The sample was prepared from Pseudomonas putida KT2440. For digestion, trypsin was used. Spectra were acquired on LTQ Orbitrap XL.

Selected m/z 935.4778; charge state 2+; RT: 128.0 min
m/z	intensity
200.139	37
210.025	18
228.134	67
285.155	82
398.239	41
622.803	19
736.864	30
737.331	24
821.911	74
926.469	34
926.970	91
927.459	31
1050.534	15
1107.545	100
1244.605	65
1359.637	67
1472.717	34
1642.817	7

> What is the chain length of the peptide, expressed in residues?
17 residues.

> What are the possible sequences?
NIGIIDHGTIVENTSMR
Certainty: almost certain

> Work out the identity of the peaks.
200.139 (a2+), 228.134 (b2+), 285.155 (b3+), 398.239 (b4+), 622.803 (y11++), 736.864 (y13++), 737.331 (y6+), 821.911 (y15++), 926.469 (p-H2O++), 926.970 (p-NH3++), 1050.534 (y9+), 1107.545 (y10+), 1244.605 (y11+), 1359.637 (y12+), 1472.717 (y13+), 1642.817 (y15+)

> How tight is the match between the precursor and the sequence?
The m/z calculates to 935.4780, so the error is -0.2 ppm.

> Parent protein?
ABC transporter-ATP binding subunit (yadG, Q88LN4), residues 205 to 221.

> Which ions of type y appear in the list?
y6, y9, y10, y11, y12, y13 and y15.